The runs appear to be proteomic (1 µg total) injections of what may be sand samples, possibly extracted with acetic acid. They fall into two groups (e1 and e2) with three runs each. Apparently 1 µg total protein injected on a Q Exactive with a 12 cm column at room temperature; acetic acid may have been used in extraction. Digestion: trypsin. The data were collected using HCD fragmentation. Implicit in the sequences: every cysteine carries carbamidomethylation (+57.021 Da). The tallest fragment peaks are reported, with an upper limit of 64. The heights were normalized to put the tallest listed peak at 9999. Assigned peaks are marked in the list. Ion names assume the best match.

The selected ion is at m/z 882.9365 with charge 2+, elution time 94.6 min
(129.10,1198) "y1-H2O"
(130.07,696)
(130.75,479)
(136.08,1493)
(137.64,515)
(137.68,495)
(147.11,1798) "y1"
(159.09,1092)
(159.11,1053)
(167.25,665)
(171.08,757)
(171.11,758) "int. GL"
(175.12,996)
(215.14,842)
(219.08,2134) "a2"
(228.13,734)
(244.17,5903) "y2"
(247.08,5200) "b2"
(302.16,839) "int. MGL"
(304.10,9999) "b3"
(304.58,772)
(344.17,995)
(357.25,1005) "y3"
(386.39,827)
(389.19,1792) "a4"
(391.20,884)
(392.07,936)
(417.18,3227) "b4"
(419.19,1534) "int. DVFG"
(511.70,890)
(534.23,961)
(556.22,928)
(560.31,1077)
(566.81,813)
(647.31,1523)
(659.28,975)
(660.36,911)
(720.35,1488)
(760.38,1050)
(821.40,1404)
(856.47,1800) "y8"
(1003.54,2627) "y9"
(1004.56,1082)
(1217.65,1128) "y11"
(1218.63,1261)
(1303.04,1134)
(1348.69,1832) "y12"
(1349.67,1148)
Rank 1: DMGLMDVFGDVIDIPK, probability 99%
Modified residues: none; Molecular formula: C78H125N17O25S2; Error: +6.3 ppm; Share of listed intensity explained: 58%; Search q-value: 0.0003; Precursor neutral mass: 1763.858 Da; Residues the ladder does not order: D1-M2, D6-V7, G9-D13